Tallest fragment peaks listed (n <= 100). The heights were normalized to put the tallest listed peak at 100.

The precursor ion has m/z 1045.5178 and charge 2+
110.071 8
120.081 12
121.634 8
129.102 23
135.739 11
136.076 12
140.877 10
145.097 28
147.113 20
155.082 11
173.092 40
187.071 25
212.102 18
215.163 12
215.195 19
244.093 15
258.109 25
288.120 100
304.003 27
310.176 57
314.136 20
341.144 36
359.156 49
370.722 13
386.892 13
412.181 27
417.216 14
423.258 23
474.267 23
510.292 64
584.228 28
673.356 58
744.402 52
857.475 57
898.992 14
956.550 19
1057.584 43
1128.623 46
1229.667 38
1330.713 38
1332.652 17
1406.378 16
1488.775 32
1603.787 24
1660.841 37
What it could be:
1) TADAAGDGTTTATVLAYSIYK, 99%
Formula: C91H144N22O34 | Calculated mass: 2089.0215 Da | Error: -0.2 ppm | Matched intensity: 78% | Backbone bonds with an ion: 17 of 20 | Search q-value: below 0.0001 | Protein's organism: Helicobacter cinaedi | Neutral mass: 2089.021 Da | Stretches of unproven order: T1-A2, G6-D7, G8-T9
Fragment matches: y1 (147.113); y2 (310.176); y3 (423.258); y4 (510.292); y5 (673.356); y6 (744.402); y7 (857.475); y8 (956.550); y9 (1057.584); y10 (1128.623); y11 (1229.667); y12 (1330.713); y14 (1488.775); y16 (1660.841); b2 (173.092); b3 (288.120); b4 (359.156); y1-H2O (129.102); b2-H2O (155.082); b4-H2O (341.144); b5-H2O (412.181); b7-H2O (584.228); a2 (145.097); AD internal (187.071); AGD internal (244.093); ADA internal (258.109); Imm-Y (136.076)

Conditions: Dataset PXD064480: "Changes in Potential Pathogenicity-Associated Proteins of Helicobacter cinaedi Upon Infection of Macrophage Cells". Origin (species): Helicobacter cinaedi CCUG 18818 = ATCC BAA-847. The protein sample was treated with trypsin for digestion. Spectra from Q Exactive HF.